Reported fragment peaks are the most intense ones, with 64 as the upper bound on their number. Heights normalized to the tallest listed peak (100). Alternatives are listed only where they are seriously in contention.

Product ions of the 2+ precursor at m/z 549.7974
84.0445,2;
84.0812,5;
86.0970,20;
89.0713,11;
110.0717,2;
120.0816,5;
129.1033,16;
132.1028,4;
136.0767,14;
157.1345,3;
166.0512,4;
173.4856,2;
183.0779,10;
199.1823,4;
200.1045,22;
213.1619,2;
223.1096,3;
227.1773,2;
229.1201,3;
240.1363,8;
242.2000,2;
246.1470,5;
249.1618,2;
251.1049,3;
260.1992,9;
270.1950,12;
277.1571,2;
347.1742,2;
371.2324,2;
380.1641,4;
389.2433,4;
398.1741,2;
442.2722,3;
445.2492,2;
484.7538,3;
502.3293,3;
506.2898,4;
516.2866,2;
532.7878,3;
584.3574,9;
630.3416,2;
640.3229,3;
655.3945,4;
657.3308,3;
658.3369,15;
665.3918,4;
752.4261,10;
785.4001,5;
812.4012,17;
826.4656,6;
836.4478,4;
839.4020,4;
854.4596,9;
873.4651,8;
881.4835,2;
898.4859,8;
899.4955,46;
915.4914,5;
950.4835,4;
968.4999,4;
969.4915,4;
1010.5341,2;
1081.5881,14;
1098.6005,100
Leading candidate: AQFSYLEKL, secure, 99%
Molecular formula: C52H79N11O15 | Precursor error: +4.1 ppm | Share of listed intensity explained: 55% | Bond coverage: 7 of 8 | Protein: Phospholipid-transporting ATPase IB (ATP8A2, Q9NTI2) | Protein positions: 855-863 | Protein's organism: Homo sapiens | Precursor neutral mass: 1097.580 Da | Residues whose order the peaks leave open: A1-Q2
Fragment annotation:
imm E-H2O	84.0445
imm K-NH3	84.0812
imm L/I	86.0970
imm F	120.0816
y1	132.1028
imm Y	136.0767
b2-NH3	183.0779
b2	200.1045
y2	260.1992
b3	347.1742
y3-H2O	371.2324
int. FSY-H2O	380.1641
y3	389.2433
int. FSY	398.1741
y4	502.3293
y5	665.3918
y6	752.4261
b7	839.4020
y7-H2O	881.4835
y7	899.4955
y8-NH3	1010.5341
p	1098.6005

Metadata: Species: Homo sapiens. Experimental condition: run type: fraction series; strain: SK-N-MC expressing HLA-A*02:01; material: cells; health: Ewing sarcoma; treatment: untreated; extract: HLA class I peptides (bb7.2 immunoprecipitation); fraction: 6. Take into account that no protease digestion was applied to these peptides. Acquisition was done on Orbitrap Fusion.